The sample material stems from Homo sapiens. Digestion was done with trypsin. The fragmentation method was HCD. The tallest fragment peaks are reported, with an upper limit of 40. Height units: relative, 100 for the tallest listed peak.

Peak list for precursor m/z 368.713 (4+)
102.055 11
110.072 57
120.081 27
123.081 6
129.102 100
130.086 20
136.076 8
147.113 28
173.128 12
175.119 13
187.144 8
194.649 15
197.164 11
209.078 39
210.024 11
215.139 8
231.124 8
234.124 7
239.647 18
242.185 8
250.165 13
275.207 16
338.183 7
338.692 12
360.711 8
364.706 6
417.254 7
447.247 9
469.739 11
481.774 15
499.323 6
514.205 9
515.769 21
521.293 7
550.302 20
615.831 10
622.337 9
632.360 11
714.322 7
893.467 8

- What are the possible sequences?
  KLTVHNFDELKK - very strong

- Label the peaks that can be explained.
  * 102.06 = imm(E)
* 110.07 = imm(H)
* 120.08 = imm(F)
* 129.10 = y1-H2O
* 130.09 = y1-NH3
* 147.11 = y1
* 187.14 = internal LT-CO
* 194.65 = y3²⁺
* 215.14 = internal LT
* 242.19 = b2
* 250.17 = y4-H2O²⁺
* 275.21 = y2
* 338.18 = internal TVH
* 338.69 = b6-NH3²⁺
* 469.74 = b8-NH3²⁺
* 499.32 = y4-H2O
* 514.21 = internal HNFD
* 515.77 = y8²⁺
* 615.83 = y10²⁺
* 632.36 = y5
* 893.47 = y7

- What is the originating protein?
  Collagen alpha-6(VI) chain (COL6A6, A6NMZ7), residues 1155 to 1166.

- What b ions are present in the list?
  b2.

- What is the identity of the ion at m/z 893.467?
  m/z 893.467 is due to y7, that is, the last 7 residues (NFDELKK), charge 1+.